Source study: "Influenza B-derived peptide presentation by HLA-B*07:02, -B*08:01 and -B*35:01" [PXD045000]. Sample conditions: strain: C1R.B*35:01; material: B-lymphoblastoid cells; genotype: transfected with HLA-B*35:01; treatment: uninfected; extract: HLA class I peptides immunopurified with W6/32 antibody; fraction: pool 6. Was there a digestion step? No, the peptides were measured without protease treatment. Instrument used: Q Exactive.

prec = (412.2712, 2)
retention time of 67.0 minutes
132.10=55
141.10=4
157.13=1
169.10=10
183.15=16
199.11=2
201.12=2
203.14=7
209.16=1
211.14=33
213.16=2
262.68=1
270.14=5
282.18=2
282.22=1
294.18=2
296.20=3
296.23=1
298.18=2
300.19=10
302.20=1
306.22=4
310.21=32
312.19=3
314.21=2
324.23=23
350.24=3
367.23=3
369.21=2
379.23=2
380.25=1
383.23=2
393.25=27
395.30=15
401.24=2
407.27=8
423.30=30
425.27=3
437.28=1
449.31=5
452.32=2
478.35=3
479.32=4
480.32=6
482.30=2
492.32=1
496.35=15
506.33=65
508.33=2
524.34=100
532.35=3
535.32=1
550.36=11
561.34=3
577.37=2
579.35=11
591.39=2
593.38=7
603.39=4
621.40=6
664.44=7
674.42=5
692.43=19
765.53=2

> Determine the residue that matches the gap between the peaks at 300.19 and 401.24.
Subtraction gives 101.05, which matches the residue mass of threonine (T) (101.05).

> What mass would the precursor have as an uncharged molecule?
822.528 Da, where the mass equals 2 times (m/z − 1.00728).

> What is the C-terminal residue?
L/I = leucine or isoleucine.

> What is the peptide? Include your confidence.
- LPIVTPAL, 98%

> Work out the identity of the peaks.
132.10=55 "y(1)"
141.10=4 "internal PA-CO"
157.13=1 "unknown"
169.10=10 "internal PA"
183.15=16 "a(2)"
199.11=2 "internal TP"
201.12=2 "internal VT"
203.14=7 "y(2)"
209.16=1 "unknown"
211.14=33 "b(2)"
213.16=2 "internal IV"
262.68=1 "unknown"
270.14=5 "internal TPA"
282.18=2 "y(3)-H2O"
282.22=1 "unknown"
294.18=2 "unknown"
296.20=3 "internal IVT-H2O"
296.23=1 "a(3)"
298.18=2 "internal VTP"
300.19=10 "y(3)"
302.20=1 "unknown"
306.22=4 "b(3)-H2O"
310.21=32 "internal PIV"
312.19=3 "unknown"
314.21=2 "internal IVT"
324.23=23 "b(3)"
350.24=3 "unknown"
367.23=3 "unknown"
369.21=2 "internal VTPA"
379.23=2 "unknown"
380.25=1 "unknown"
383.23=2 "y(4)-H2O"
393.25=27 "unknown"
395.30=15 "a(4)"
401.24=2 "y(4)"
407.27=8 "unknown"
423.30=30 "b(4)"
425.27=3 "unknown"
437.28=1 "unknown"
449.31=5 "unknown"
452.32=2 "unknown"
478.35=3 "unknown"
479.32=4 "unknown"
480.32=6 "unknown"
482.30=2 "y(5)-H2O"
492.32=1 "unknown"
496.35=15 "a(5)"
506.33=65 "b(5)-H2O"
508.33=2 "unknown"
524.34=100 "b(5)"
532.35=3 "unknown"
535.32=1 "unknown"
550.36=11 "unknown"
561.34=3 "unknown"
577.37=2 "unknown"
579.35=11 "internal PIVTPA"
591.39=2 "unknown"
593.38=7 "unknown"
603.39=4 "b(6)-H2O"
621.40=6 "b(6)"
664.44=7 "a(7)"
674.42=5 "b(7)-H2O"
692.43=19 "b(7)"
765.53=2 "unknown"

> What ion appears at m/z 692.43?
The peak at m/z 692.43 is b(7): the first 7 residues (LPIVTPA), charge 1+.

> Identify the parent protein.
Importin subunit alpha-1 (KPNA2, P52292), residues 307 to 314.

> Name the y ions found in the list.
y1, y2, y3 and y4.

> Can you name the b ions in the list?
b2, b3, b4, b5, b6 and b7.